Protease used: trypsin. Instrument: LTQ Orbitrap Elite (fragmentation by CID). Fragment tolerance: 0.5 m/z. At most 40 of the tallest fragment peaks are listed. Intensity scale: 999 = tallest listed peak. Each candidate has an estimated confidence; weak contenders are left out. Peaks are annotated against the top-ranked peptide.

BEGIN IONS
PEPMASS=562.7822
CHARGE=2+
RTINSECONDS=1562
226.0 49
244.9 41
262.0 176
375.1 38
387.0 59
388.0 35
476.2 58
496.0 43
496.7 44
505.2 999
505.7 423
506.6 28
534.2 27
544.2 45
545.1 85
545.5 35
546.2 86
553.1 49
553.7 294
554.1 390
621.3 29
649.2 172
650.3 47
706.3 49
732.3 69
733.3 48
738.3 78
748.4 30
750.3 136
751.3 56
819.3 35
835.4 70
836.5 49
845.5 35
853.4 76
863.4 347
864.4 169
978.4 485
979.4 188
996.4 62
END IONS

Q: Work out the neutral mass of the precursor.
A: M = (m/z − 1.00728) × 2 = 1123.550 Da.

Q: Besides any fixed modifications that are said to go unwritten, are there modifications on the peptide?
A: The answer is no.

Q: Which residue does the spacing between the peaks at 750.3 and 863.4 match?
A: With a residue mass of 113.1, leucine or isoleucine (L/I) matches the gap of 113.1.

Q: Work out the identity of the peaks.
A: 262.0: y2+ +DK, 375.1: y3+ +I, 476.2: y4+ +T, 738.3: y6+ +YV, 853.4: y7+ +D, 505.2: y8++ +R, 387.0: b3+ +DRD, 649.2: b5+ +YV, 750.3: b6+ +T, 863.4: b7+ +I, 978.4: b8+ +D, 732.3: b6-H2O+, 621.3: a5+, 554.1: prec-H2O++, 650.3: b5+ M+1, 751.3: b6+ M+1, 864.4: b7+ M+1, 979.4: b8+ M+1

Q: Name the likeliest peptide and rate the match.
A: DRDYVTIDK
Confidence in the match: almost certain

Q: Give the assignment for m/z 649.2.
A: m/z 649.2 = b5+; the first 5 residues (DRDYV), charge 1+.

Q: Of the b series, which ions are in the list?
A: b3, b5, b6, b7 and b8.

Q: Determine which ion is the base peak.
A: m/z 505.2: y8++, the last 8 residues (RDYVTIDK), charge 2+.

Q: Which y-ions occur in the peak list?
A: y2, y3, y4, y6, y7 and y8.